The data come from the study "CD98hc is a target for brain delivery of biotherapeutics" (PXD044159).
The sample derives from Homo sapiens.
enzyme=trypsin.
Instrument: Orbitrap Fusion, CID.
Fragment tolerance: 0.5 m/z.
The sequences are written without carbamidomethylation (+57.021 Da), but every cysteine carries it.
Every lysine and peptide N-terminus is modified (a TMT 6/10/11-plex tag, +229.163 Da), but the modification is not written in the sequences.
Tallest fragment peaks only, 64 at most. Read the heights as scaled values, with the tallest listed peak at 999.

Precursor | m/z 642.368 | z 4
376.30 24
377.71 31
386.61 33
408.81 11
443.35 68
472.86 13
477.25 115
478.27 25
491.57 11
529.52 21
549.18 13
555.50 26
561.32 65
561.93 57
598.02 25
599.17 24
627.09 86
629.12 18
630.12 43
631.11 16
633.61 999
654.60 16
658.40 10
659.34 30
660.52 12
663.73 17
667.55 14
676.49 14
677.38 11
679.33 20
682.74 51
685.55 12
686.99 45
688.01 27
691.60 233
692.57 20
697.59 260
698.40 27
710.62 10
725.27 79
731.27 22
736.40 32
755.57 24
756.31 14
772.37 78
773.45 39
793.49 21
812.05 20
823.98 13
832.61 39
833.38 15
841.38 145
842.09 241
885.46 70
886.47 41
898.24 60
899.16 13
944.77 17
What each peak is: 376.30 = y1 +K, 477.25 = y2 +T, 686.99 = y10 2+, 736.40 = y11 2+ +V, 841.38 = y13 2+ +PL, 659.34 = b4, 772.37 = b5 +I, 885.46 = b6 +L, 812.05 = b13 2+, 478.27 = y2 iso1, 660.52 = b4 iso1, 773.45 = b5 iso1, 886.47 = b6 iso1
Top candidate: AEQTILPLVDEALQHTTTK (almost certain, 99%)
Modifications: only the fixed ones
Bonds covered: 8 of 18
Protein's organism: Homo sapiens
Precursor neutral mass: 2565.443 Da
Residues whose order the peaks leave open: A1-T4, P7-L8, D10-L13, Q14-T17